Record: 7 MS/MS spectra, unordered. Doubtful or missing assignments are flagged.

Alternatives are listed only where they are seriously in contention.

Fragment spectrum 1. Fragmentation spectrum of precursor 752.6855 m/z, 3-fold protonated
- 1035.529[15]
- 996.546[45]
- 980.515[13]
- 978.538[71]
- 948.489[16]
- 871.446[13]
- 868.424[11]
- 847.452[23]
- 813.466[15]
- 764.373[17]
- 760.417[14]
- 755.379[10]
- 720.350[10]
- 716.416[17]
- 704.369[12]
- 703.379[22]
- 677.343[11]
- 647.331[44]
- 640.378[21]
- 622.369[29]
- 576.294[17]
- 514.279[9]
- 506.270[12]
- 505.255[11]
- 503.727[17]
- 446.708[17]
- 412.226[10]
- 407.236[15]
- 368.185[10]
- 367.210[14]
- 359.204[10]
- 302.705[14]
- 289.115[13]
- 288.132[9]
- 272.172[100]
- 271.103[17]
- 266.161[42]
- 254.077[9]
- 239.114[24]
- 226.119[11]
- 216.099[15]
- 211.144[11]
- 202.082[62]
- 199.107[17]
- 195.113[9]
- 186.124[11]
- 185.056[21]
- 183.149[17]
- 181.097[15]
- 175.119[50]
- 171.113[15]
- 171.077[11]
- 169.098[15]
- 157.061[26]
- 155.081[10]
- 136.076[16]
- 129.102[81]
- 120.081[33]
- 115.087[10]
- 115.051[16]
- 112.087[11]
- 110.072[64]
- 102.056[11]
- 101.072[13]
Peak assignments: [(175.119, "y1"), (272.172, "y2"), (359.204, "y3"), (640.378, "y6"), (996.546, "y10"), (202.082, "b2"), (289.115, "b3"), (412.226, "y4-H2O"), (622.369, "y6-H2O"), (978.538, "y10-H2O"), (185.056, "b2-NH3"), (271.103, "b3-H2O"), (171.113, "internal PT-CO"), (181.097, "internal PT-H2O"), (183.149, "internal PL-CO"), (199.107, "internal PT"), (211.144, "internal PL"), (216.099, "internal SQ"), (239.114, "internal TH"), (266.161, "internal HK"), (367.210, "internal THK"), (514.279, "internal FTHK"), (101.072, "imm Q"), (110.072, "imm H"), (112.087, "imm R-NH3"), (120.081, "imm F"), (136.076, "imm Y")]
Peptide call: SNSQS[Phospho]YFTHKPTGTPLASPR
Conf.: long shot, 30%
Lower-ranked matches: SNSQSYFTHKPTGT[Phospho]PLASPR - long shot, 25%; SNSQSYFT[Phospho]HKPTGTPLASPR - long shot, 15%; SNSQSYFTHKPTGTPLAS[Phospho]PR - long shot, 15%
Localization is not certain.

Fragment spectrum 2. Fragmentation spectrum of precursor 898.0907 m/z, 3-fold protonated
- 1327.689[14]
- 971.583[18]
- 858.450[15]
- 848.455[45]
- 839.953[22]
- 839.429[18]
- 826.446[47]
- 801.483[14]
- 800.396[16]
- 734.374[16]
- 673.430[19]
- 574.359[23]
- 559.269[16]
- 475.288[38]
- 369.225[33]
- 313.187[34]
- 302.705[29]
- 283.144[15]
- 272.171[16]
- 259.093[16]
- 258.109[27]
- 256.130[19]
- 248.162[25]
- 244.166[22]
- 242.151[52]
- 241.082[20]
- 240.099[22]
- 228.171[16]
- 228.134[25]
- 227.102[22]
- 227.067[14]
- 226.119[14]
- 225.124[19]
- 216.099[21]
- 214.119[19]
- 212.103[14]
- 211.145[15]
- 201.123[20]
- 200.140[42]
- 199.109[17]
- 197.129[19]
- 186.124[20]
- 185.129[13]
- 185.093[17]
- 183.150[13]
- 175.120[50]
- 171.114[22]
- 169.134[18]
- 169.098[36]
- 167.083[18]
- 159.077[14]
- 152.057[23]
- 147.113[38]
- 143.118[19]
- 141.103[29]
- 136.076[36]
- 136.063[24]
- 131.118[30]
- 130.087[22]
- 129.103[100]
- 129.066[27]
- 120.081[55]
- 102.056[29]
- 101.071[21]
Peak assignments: [(147.113, "y1"), (248.162, "y2"), (475.288, "y4"), (574.359, "y5"), (673.430, "y6"), (801.483, "y7"), (971.583, "y9"), (228.171, "b2"), (129.103, "y1-H2O"), (130.087, "y1-NH3"), (211.145, "b2-NH3"), (240.099, "b4-NH3²⁺"), (101.071, "imm Q")]
Peptide call: VKS[Phospho]TATGSGVAGTNNT[Phospho]DGLQVVNLTK
Conf.: long shot, 10%
Lower-ranked matches: VKSTATGS[Phospho]GVAGTNNT[Phospho]DGLQVVNLTK - long shot, 10%; VKS[Phospho]TATGS[Phospho]GVAGTNNTDGLQVVNLTK - long shot, 10%; VKSTAT[Phospho]GSGVAGTNNT[Phospho]DGLQVVNLTK - long shot, 10%
Localization is not certain.

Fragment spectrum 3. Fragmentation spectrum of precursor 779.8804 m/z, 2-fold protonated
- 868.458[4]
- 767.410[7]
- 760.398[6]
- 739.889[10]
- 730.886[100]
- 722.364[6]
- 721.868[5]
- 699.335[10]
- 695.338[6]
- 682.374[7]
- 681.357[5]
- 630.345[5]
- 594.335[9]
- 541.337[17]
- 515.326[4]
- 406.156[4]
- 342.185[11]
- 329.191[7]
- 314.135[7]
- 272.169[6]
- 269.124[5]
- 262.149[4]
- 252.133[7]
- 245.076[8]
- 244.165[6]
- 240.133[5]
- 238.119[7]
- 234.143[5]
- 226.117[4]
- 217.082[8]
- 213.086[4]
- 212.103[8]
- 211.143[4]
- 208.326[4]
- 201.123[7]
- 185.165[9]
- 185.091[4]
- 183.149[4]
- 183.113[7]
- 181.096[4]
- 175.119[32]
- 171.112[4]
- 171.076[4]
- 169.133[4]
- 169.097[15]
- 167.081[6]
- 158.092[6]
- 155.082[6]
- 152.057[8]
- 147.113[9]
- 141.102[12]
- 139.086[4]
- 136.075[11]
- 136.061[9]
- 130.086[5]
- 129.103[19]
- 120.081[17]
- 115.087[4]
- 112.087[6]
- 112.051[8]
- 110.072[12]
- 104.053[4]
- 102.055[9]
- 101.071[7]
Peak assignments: [(147.113, "y1"), (234.143, "y2"), (541.337, "y5"), (342.185, "b3"), (129.103, "y1-H2O"), (130.086, "y1-NH3"), (730.886, "parent-H3PO4²⁺"), (102.055, "imm E"), (104.053, "imm M")]
Peptide call: MPLPAT[Phospho]PTEPPLSK
Conf.: likely, 80%
Lower-ranked matches: MPLPATPT[Phospho]EPPLSK - long shot, 10%
Localization is not certain.

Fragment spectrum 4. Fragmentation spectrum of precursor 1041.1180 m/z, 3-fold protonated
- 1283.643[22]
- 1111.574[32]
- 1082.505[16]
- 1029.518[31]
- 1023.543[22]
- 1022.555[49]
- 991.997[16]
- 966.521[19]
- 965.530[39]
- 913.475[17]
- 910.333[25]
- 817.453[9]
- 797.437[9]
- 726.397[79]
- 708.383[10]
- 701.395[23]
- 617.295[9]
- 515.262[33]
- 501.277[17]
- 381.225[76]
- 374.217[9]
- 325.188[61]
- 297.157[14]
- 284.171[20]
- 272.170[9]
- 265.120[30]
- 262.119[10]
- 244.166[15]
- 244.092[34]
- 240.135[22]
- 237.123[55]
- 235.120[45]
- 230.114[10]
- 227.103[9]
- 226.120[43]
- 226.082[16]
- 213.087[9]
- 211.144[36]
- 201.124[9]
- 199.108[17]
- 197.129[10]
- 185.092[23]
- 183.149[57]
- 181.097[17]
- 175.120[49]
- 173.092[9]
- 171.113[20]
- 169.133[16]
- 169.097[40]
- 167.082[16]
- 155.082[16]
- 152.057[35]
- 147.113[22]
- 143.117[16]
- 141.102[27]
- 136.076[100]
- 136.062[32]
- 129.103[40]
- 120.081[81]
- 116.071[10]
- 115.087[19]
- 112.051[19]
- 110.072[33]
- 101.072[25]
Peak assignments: [(147.113, "y1"), (284.171, "y2"), (381.225, "y3"), (726.397, "y6"), (797.437, "y7"), (965.530, "y9"), (1022.555, "y10"), (1283.643, "y12"), (265.120, "b2"), (129.103, "y1-H2O"), (708.383, "y6-H2O"), (910.333, "b8-H3PO4"), (237.123, "a2"), (226.120, "internal GPA"), (240.135, "internal PAA"), (297.157, "internal GPAA"), (325.188, "internal PIN"), (110.072, "imm H"), (120.081, "imm F"), (136.076, "imm Y")]
Peptide call: TYAS[Phospho]ENDM[Oxidation]PSEGSYPINFGPAAPFTPHK
Conf.: toss-up, 45%
Lower-ranked matches: TYASENDM[Oxidation]PSEGS[Phospho]YPINFGPAAPFTPHK - long shot, 20%; TYASENDM[Oxidation]PS[Phospho]EGSYPINFGPAAPFTPHK - long shot, 15%; TYASENDM[Oxidation]PSEGSY[Phospho]PINFGPAAPFTPHK - long shot, 10%
Localization is not certain.

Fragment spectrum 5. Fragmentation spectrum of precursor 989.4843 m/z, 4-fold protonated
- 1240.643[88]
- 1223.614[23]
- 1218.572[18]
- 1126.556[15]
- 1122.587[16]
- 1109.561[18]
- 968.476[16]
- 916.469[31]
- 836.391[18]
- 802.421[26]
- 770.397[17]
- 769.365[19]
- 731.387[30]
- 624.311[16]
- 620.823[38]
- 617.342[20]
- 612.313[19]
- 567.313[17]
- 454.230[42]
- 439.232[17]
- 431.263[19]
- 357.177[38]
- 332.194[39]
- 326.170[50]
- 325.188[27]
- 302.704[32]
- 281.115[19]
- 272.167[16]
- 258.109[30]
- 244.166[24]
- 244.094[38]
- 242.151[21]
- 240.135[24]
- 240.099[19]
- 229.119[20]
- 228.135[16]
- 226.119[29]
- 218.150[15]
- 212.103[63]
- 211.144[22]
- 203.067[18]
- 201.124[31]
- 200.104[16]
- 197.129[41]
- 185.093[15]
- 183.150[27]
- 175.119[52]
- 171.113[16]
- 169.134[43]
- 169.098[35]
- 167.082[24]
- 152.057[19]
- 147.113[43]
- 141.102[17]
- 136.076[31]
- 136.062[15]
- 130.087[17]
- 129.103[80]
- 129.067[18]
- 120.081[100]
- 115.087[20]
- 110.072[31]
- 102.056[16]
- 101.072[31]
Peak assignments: [(147.113, "y1"), (218.150, "y2"), (332.194, "y3"), (431.263, "y4"), (617.342, "y5"), (731.387, "y6"), (802.421, "y7"), (916.469, "y8"), (1240.643, "y11"), (620.823, "y11²⁺"), (129.103, "y1-H2O"), (130.087, "y1-NH3"), (201.124, "y2-NH3"), (244.094, "b3-H3PO4"), (357.177, "b4-H3PO4"), (1126.556, "b10-H3PO4"), (1223.614, "b11-H3PO4"), (612.313, "b11-H3PO4²⁺"), (325.188, "internal LPN"), (326.170, "internal EPV"), (439.232, "internal PNLN"), (454.230, "internal PVEQ"), (567.313, "internal PVEQL"), (624.311, "internal PNLNAN"), (101.072, "imm Q"), (102.056, "imm E"), (110.072, "imm H"), (136.076, "imm Y")]
Peptide call: SSS[Phospho]ILQVYHEPLEPVEQLSDQAALPNLNANWVNAK
Conf.: toss-up, 45%
Lower-ranked matches: SS[Phospho]SILQVYHEPLEPVEQLSDQAALPNLNANWVNAK - long shot, 25%; S[Phospho]SSILQVYHEPLEPVEQLSDQAALPNLNANWVNAK - long shot, 20%
Localization is not certain.

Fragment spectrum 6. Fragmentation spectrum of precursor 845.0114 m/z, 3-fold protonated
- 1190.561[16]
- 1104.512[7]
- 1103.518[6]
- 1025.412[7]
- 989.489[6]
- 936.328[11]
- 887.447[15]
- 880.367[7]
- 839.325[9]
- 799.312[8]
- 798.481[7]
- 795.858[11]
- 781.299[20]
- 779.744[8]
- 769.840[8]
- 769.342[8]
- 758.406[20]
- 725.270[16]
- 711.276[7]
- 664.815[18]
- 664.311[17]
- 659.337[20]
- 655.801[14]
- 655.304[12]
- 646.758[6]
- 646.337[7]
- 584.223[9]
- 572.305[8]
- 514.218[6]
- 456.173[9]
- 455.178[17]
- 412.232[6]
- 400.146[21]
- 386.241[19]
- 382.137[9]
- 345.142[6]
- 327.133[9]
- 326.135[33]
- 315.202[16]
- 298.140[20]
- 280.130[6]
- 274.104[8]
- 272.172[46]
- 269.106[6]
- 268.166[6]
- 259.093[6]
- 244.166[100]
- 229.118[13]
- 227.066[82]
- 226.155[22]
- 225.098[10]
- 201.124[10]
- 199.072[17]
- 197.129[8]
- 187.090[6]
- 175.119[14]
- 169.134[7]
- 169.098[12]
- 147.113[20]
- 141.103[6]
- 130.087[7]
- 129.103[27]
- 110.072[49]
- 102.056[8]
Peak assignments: [(147.113, "y1"), (244.166, "y2"), (315.202, "y3"), (386.241, "y4"), (572.305, "y6"), (659.337, "y7"), (758.406, "y8"), (887.447, "y9"), (129.103, "y1-H2O"), (130.087, "y1-NH3"), (226.155, "y2-H2O"), (936.328, "b8-H3PO4"), (268.166, "internal VPA"), (274.104, "internal SAD"), (345.142, "internal SADA"), (514.218, "internal PASEE"), (102.056, "imm E")]
Peptide call: S[Phospho]DVEENT[Phospho]VPASEEVEVSADAAPK
Conf.: toss-up, 55%
Lower-ranked matches: SDVEENT[Phospho]VPAS[Phospho]EEVEVSADAAPK - long shot, 25%; S[Phospho]DVEENTVPAS[Phospho]EEVEVSADAAPK - long shot, 10%
Localization is not certain.

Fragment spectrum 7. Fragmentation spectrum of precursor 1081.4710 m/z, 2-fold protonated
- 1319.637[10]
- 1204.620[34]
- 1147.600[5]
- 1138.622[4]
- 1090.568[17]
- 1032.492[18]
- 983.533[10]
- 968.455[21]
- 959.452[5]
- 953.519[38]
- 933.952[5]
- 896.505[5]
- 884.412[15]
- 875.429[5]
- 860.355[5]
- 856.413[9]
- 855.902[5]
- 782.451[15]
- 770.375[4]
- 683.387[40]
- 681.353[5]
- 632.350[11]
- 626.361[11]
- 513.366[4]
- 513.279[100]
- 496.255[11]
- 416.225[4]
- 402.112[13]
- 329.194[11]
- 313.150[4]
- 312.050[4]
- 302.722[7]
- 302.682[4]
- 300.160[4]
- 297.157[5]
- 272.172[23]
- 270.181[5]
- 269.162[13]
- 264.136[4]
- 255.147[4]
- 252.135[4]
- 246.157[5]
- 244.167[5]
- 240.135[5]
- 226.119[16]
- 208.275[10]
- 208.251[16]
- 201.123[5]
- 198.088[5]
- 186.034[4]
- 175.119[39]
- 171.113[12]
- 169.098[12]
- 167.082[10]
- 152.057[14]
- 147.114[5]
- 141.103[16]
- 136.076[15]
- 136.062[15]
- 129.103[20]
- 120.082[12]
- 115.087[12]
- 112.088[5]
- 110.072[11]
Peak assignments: [(175.119, "y1"), (272.172, "y2"), (329.194, "y3"), (416.225, "y4"), (513.279, "y5"), (626.361, "y6"), (683.387, "y7"), (782.451, "y8"), (896.505, "y9"), (953.519, "y10"), (1090.568, "y11"), (1147.600, "y12"), (1204.620, "y13"), (1319.637, "y14"), (770.375, "y16²⁺"), (855.902, "y19²⁺"), (884.412, "y20²⁺"), (933.952, "y21²⁺"), (255.147, "y2-NH3"), (496.255, "y5-NH3"), (968.455, "y22-H3PO4²⁺"), (198.088, "b3-H3PO4"), (297.157, "b4-H3PO4"), (860.355, "b11-H3PO4"), (1032.492, "parent-H3PO4²⁺"), (171.113, "internal GL"), (270.181, "internal VGL"), (110.072, "imm H"), (112.088, "imm R-NH3"), (136.076, "imm Y")]
Peptide call: AGS[Phospho]VGGGGGYDGGHGNVGLPSGPR
Conf.: near certain, 99%
Monoisotopic mass: 2160.9338 Da | Intensity explained: 63%

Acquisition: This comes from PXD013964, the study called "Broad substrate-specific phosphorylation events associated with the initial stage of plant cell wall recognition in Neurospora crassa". This one is from Neurospora crassa. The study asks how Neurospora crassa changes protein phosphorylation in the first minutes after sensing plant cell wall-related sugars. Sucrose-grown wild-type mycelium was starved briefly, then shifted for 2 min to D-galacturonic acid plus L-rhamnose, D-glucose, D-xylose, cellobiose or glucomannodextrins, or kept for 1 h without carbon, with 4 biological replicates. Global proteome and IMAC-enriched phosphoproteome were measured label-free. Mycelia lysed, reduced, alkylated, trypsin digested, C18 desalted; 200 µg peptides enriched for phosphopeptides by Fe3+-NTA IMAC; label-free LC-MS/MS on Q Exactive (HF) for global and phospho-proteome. The sample was digested using trypsin.